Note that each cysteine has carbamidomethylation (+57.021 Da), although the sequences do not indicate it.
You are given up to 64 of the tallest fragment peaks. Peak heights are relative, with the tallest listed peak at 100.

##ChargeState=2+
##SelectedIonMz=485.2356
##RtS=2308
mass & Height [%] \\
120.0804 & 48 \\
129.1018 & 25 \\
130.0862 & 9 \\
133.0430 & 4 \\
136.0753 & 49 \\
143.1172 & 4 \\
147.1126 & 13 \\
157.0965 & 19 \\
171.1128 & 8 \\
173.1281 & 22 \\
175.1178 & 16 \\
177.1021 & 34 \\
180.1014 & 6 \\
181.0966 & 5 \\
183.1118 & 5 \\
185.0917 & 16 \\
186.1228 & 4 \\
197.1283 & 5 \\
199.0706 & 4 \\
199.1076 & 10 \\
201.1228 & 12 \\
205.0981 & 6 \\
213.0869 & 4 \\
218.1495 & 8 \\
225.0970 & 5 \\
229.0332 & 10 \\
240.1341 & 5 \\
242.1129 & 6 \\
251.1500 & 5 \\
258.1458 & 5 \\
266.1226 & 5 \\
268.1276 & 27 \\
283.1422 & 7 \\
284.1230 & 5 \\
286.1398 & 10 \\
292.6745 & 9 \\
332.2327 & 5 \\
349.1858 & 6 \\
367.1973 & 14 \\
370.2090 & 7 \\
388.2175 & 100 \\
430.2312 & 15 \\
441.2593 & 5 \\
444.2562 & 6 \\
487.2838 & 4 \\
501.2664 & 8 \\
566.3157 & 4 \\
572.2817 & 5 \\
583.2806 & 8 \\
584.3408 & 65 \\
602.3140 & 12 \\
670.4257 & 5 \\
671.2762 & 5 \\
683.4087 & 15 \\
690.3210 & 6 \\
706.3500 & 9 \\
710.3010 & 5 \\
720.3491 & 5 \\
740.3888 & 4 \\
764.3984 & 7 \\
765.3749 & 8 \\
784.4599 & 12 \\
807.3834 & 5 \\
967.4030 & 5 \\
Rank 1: GFYTAPDAK
How sure: 0.99
Monoisotopic mass: 968.4603 Da; Precursor mass error: -3.8 ppm; Cleavages seen: 6 of 8; Taxon: Homo sapiens; Neutral mass: 968.457 Da
Fragment matches: 147.1126 (y1), 218.1495 (y2), 430.2312 (y4), 501.2664 (y5), 602.3140 (y6), 765.3749 (y7), 205.0981 (b2), 129.1018 (y1-H2O), 130.0862 (y1-NH3), 201.1228 (y2-NH3), 177.1021 (a2), 284.1230 (internal-APD), 120.0804 (immonium F), 136.0753 (immonium Y)

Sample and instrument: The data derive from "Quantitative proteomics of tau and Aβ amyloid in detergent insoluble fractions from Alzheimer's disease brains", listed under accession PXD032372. Sample species: Homo sapiens. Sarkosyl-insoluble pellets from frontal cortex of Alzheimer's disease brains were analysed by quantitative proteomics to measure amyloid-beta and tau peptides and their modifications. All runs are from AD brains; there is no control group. The sample: material: frontal cortex; clinical group: Alzheimer's disease. Peptides were generated by digestion with trypsin. Spectra were acquired by HCD fragmentation; the instrument was Orbitrap Eclipse.